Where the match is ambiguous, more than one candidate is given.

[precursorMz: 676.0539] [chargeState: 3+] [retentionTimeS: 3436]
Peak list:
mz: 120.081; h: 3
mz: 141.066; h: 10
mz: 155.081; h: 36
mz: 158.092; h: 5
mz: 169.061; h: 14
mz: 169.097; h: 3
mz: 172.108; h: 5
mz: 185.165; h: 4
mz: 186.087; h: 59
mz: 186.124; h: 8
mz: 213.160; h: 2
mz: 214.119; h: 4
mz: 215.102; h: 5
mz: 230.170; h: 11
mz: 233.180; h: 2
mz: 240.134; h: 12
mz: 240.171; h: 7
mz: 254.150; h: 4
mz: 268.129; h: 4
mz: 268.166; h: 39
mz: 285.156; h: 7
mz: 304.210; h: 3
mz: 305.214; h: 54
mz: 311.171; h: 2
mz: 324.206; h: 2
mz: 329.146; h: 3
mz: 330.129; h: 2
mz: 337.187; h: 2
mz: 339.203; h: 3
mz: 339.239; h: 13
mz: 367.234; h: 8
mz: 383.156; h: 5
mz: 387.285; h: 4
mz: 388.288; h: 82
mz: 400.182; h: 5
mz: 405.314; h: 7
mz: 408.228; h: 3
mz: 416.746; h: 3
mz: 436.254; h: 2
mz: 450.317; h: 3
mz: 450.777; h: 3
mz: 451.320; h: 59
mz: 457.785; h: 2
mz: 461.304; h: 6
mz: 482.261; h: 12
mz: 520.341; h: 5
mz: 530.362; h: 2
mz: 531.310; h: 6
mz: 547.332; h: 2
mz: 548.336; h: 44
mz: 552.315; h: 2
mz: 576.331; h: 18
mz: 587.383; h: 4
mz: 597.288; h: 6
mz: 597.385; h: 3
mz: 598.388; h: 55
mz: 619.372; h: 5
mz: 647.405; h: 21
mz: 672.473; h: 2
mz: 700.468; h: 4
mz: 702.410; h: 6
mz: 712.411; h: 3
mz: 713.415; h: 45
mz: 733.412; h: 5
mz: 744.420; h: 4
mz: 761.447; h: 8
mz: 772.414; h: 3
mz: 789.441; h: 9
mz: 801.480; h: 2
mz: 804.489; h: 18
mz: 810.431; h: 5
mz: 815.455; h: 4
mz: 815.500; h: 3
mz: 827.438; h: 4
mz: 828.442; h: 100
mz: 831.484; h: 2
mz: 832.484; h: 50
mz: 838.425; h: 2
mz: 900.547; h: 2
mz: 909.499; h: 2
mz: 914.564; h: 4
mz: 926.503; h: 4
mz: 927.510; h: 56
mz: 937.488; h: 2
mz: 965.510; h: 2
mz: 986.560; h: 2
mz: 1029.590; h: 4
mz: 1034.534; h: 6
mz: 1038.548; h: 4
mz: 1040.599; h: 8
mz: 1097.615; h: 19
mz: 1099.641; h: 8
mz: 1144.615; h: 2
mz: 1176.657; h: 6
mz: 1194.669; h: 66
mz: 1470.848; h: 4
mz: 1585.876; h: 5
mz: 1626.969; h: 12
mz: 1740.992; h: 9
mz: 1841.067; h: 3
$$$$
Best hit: ANVDK(tmtpro)PGLVDDFK(tmtpro)
Posterior probability: 99%
PTMs: a TMTpro tag on K5 and a TMTpro tag on K13; Chemical formula: C79[13C]14H150N18[15N]4O27; Monoisotopic mass: 2025.1392 Da; Precursor error: +0.3 ppm; Bonds covered: 11 of 12; Precursor neutral mass: 2025.140 Da; Residues whose order the peaks leave open: A1-N2
Identified fragments: immonium F (120.081) | internal PG (155.081) | a_2 (158.092) | b_2-NH3 (169.061) | internal LV-CO (185.165) | b_2 (186.087) | internal NV-CO (186.124) | internal LV (213.160) | internal NV (214.119) | internal VD (215.102) | b_3-NH3 (268.129) | internal PGL (268.166) | b_3 (285.156) | whole tag (305.214) | internal NVD (329.146) | internal VDD (330.129) | internal PGLV (367.234) | b_4-NH3 (383.156) | b_4 (400.182) | b_5-NH3++ (408.228) | b_5++ (416.746) | y_1 (451.320) | internal PGLVD (482.261) | internal DK(tmtpro)-CO (520.341) | internal K(tmtpro)P (530.362) | internal DK(tmtpro) (548.336) | internal K(tmtpro)PG (587.383) | internal PGLVDD (597.288) | y_2 (598.388) | internal VDK(tmtpro) (647.405) | internal K(tmtpro)PGL (700.468) | internal DK(tmtpro)PG (702.410) | y_3 (713.415) | internal NVDK(tmtpro) (761.447) | a_5 (804.489) | y_4-H2O (810.431) | b_5-NH3 (815.455) | y_4 (828.442) | b_5 (832.484) | y_5-H2O (909.499) | y_5 (927.510) | b_7 (986.560) | y_6 (1040.599) | y_7 (1097.615) | b_8 (1099.641) | y_8-H2O (1176.657) | y_8 (1194.669) | y_9 (1626.969) | y_11 (1841.067)

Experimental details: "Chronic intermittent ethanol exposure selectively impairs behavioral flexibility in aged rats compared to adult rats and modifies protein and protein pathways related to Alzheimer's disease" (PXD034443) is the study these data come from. Organism(s): Rattus norvegicus. Conditions of this sample: material: hippocampus; time: young adult (8 weeks old at start); tmt mix: ethanol gavage and water gavage rats; fraction: 21. Digestion of the proteins employed trypsin. Instrument: Q Exactive HF.